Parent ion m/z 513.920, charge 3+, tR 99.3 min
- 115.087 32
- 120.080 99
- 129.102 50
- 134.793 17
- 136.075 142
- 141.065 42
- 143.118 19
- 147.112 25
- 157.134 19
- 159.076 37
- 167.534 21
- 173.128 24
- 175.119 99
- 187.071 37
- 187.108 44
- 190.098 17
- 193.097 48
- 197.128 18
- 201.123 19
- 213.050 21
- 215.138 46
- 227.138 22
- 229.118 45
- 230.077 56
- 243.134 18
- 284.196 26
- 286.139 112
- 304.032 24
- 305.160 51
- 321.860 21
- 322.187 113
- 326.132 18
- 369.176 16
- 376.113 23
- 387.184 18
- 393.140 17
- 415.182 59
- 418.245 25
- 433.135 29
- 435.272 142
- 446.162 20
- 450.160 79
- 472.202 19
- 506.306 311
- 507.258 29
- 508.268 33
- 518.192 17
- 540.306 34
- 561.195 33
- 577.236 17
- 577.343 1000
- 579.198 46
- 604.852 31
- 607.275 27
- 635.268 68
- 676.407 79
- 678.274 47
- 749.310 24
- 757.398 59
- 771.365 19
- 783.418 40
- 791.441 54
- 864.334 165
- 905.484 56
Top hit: ADVEGYNDVAALFR
How sure: secure
Other possibilities: -
Elemental formula: C68H102N18O23
Calculated mass: 1538.7365 Da
Bond coverage: 12 of 13
Order not fixed by the main ion series: A1-D2
Assigned peaks:
120.080  imm F
136.075  imm Y
159.076  a2
175.119  y1
187.071  b2
201.123  VE-CO internal
229.118  VE internal
230.077  ND internal
286.139  b3
305.160  y2-NH3
322.187  y2
387.184  a4
393.140  YND internal
415.182  b4
418.245  y3-NH3
435.272  y3
450.160  GYND internal
472.202  b5
506.306  y4
577.343  y5
607.275  a6
635.268  b6
676.407  y6
749.310  b7
791.441  y7
864.334  b8
905.484  y8

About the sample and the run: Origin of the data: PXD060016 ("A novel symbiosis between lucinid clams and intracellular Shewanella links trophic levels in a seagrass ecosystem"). Conditions of this sample: organism: Loripes orbiculatus with symbionts (Candidatus Thiodiazotropha taylori, Shewanella sp.); material: gill tissue; setting: intertidal seagrass sediment. Proteins were subjected to digestion with trypsin. Which instrument and fragmentation? Q Exactive HF and HCD.